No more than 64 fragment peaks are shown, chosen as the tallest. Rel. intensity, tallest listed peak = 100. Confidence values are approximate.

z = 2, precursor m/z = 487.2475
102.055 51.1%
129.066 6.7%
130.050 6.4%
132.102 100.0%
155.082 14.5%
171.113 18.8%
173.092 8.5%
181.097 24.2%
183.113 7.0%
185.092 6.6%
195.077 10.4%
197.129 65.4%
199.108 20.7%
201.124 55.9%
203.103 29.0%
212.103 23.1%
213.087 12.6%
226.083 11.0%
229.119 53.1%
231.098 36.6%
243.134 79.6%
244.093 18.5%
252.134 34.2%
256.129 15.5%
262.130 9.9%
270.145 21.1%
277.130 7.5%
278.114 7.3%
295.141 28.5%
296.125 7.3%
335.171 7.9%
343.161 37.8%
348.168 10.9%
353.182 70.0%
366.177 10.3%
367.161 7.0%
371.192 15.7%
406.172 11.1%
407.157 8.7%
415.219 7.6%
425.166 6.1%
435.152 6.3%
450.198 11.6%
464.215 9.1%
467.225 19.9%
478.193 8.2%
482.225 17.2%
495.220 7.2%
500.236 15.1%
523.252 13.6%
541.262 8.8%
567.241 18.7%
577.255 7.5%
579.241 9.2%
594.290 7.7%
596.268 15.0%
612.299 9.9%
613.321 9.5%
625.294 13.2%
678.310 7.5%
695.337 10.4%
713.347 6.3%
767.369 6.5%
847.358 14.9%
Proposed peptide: VENPTATEI
Est. probability: 0.99
Elemental formula: C41H68N10O17
Theoretical neutral mass: 972.4764 Da
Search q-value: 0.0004
Protein match: Signal recognition particle 19 kDa protein (SRP19, P09132)
Stretches of unproven order: V1-E2, P4-T5
Ion assignments: 132.10 (y1 +I); 229.12 (b2 +VE); 343.16 (b3 +N); 541.26 (b5 +PT); 612.30 (b6 +A); 713.35 (b7 +T); 243.13 (y2-H2O); 415.22 (y4-H2O); 613.32 (y6-H2O); 523.25 (b5-H2O); 594.29 (b6-H2O); 695.34 (b7-H2O); 201.12 (a2); 252.13 (internal PTA-H2O); 270.15 (internal PTA); 371.19 (internal PTAT); 500.24 (internal PTATE); 102.06 (imm. E)

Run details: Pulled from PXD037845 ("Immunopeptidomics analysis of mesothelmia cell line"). Taxon: Homo sapiens. Sample preparation did not include digestion with a protease. What were the spectra measured on? Orbitrap Fusion.